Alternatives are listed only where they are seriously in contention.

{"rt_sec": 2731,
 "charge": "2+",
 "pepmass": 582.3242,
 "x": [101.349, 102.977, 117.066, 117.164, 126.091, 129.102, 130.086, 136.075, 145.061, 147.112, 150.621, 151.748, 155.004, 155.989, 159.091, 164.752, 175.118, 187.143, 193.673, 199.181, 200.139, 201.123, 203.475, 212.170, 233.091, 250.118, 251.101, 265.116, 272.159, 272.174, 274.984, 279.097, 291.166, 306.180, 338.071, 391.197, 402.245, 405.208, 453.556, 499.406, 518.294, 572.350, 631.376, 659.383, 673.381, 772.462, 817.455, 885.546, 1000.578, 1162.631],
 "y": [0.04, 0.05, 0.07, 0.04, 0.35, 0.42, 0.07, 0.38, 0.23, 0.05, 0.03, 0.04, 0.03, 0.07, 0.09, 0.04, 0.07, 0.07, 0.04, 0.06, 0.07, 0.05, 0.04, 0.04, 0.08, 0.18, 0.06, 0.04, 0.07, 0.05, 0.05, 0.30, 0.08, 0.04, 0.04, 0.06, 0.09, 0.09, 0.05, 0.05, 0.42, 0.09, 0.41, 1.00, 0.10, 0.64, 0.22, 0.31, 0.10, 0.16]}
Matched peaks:
  175.118 y1 +R
  402.245 y4 +GAV
  572.350 y5 +K(+42.01)
  659.383 y6 +S
  772.462 y7 +I
  885.546 y8 +I
  1000.578 y9 +D
  279.097 b2 +YD
  251.101 a2
  201.123 IS internal
  126.091 immonium K(ac)-NH3
  136.075 immonium Y
First choice: YDIISK(+42.01)GAVR (secure)
Calculated monoisotopic mass: 1162.6346 Da
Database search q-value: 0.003
From protein: Titin (Ttn, A2ASS6)
Position in protein: 14208-14217
Protein's organism: Mus musculus
Observed mass: 1162.634 Da

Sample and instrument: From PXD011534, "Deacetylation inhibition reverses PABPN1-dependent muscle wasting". Sample species: Mus musculus. Muscle protein reduced (DTT), alkylated (IAA), trypsin-digested; acetyl-lysine peptides enriched with PTMScan immunoaffinity beads, C18 cleanup; one-hour gradient on Q Exactive HF, technical duplicates. Experimental condition: genotype: PABPN1 knockdown (shRNA); extract: acetyl-lysine peptide enrichment. Cleaved with trypsin.